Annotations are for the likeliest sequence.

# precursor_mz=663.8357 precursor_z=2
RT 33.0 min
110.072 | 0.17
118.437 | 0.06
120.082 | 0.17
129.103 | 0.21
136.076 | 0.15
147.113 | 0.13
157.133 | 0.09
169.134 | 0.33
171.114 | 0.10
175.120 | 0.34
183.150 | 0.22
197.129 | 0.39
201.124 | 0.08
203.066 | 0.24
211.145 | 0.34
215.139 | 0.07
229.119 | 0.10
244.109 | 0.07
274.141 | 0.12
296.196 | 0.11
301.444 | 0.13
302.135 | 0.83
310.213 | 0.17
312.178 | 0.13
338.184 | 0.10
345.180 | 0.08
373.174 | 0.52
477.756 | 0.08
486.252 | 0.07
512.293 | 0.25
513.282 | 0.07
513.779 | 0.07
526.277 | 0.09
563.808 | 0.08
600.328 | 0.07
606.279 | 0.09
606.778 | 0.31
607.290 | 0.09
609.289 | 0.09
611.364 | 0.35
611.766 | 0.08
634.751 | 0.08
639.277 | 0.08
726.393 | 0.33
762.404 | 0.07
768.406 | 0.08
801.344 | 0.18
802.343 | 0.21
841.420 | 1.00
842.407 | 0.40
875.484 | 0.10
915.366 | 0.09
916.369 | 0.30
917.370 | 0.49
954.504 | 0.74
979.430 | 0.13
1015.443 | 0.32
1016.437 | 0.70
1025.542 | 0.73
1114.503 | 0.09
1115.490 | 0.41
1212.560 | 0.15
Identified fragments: 175.120 y1 +R, 312.178 y2 +H, 512.293 y4 +SL, 611.364 y5 +V, 726.393 y6 +D, 841.420 y7 +D, 954.504 y8 +I, 477.756 y8++, 1025.542 y9 +A, 513.282 y9++, 203.066 b2 +SD, 302.135 b3 +V, 373.174 b4 +A, 486.252 b5 +I, 274.141 a3, 345.180 a4, 171.114 internal VA, 201.124 internal SL, 229.119 internal ID, 338.184 internal SLH, 110.072 H immonium, 513.779 y9++ isotope
Proposed sequence: SDVAIDDVSLHR, 0.99
Theoretical neutral mass: 1325.6575 Da | Intensity explained: 47% | Bonds covered: 9 of 11 | Taxon: Danio rerio | Measured neutral mass: 1325.657 Da | Stretches of unproven order: S1-D2, S9-L10

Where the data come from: Source organism: Danio rerio. Recorded for this sample: material: gastrointestinal tract. The sample was digested using trypsin. Which instrument and fragmentation? Q Exactive HF and HCD.